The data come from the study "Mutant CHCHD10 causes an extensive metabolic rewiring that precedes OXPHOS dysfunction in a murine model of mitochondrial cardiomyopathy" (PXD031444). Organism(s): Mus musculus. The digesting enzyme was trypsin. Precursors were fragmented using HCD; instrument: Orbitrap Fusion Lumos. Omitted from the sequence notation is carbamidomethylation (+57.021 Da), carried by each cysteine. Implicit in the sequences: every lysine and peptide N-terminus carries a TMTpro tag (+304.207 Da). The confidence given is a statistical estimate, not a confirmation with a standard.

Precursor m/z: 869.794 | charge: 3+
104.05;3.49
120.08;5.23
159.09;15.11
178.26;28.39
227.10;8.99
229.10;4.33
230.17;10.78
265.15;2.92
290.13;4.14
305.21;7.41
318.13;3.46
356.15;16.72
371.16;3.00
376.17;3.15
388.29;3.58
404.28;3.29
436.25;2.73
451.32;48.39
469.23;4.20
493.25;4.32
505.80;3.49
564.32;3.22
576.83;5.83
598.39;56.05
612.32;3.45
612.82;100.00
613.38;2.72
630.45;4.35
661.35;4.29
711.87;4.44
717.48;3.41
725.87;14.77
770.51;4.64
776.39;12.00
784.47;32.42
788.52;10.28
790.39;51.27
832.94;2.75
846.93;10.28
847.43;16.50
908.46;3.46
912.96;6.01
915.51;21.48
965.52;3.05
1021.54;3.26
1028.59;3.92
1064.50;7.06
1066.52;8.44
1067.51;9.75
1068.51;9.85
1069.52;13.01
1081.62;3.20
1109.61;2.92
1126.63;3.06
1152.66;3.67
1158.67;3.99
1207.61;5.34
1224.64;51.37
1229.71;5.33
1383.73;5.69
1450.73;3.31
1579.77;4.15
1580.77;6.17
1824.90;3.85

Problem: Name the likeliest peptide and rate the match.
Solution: {"MREFGIADPEEIMWFK": "confident"}

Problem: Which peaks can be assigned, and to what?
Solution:
451.32 y1
598.39 y2
784.47 y3
915.51 y4
1028.59 y5
1383.73 y8
436.25 b1
1109.61 b7
1224.64 b8
612.82 b8²⁺
661.35 b9²⁺
1450.73 b10
725.87 b10²⁺
1579.77 b11
790.39 b11²⁺
846.93 b12²⁺
776.39 y10-H2O²⁺
832.94 y11-H2O²⁺
908.46 b5-NH3
1021.54 b6-NH3
1207.61 b8-NH3
1081.62 a7
227.10 int PE
290.13 int MW-CO
318.13 int MW
356.15 int PEE
469.23 int PEEI
104.05 imm(M)
120.08 imm(F)
159.09 imm(W)
305.21 cleaved tag
847.43 b12²⁺ isotope
1580.77 b11 isotope

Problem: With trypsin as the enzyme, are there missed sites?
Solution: Uncut after R2; total 1.

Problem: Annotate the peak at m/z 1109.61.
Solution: Ion b7 is the peak at m/z 1109.61: the first 7 residues (MREFGIA), charge 1+.

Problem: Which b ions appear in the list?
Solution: b1, b7, b8, b9, b10, b11 and b12.

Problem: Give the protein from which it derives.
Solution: Peroxisomal acyl-coenzyme A oxidase 1 (Acox1, Q9R0H0), residues 74 to 89; the same sequence is also encoded elsewhere (other genes: 1).